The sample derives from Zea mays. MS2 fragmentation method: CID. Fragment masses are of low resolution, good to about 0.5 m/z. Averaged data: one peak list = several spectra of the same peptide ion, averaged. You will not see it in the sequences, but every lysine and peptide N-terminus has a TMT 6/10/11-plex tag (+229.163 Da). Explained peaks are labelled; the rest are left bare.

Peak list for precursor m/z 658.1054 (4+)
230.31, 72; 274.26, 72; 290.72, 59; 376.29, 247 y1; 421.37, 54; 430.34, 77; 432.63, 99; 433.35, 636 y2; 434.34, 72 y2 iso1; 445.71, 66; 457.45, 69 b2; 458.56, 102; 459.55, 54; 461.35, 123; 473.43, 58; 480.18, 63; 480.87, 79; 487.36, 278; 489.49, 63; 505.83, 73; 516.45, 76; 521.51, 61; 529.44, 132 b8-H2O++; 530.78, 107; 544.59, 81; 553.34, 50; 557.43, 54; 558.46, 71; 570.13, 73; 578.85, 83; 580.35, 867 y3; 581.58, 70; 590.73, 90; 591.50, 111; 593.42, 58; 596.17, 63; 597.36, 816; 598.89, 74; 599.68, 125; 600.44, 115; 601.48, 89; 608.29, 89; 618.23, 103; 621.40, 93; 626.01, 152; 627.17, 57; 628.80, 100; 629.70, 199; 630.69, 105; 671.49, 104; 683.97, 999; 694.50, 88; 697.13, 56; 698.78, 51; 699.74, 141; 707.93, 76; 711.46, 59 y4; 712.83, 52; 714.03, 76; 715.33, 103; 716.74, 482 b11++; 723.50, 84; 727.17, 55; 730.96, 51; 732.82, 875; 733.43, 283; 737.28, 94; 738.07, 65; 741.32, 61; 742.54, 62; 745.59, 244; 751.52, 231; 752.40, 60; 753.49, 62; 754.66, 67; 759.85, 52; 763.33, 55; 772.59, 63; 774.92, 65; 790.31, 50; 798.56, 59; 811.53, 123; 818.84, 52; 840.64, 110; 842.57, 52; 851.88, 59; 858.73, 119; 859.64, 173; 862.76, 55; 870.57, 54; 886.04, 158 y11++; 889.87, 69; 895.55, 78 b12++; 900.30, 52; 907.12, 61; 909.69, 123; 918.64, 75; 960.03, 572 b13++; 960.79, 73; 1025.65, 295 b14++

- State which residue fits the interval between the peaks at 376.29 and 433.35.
  That is a gap of 57.06, so it matches glycine (G) (residue mass 57.02).

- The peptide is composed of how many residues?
  17 residues.

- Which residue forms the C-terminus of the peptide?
  The residue is lysine (K).

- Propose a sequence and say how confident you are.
  - NLSDTVTDDELKEMFGK [99%]

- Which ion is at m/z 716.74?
  Ion: b11++. m/z: 716.74. Corresponds to the first 11 residues (NLSDTVTDDEL), charge 2+.

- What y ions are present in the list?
  y1, y2, y3, y4 and y11.

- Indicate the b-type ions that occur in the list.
  b2, b11, b12, b13 and b14.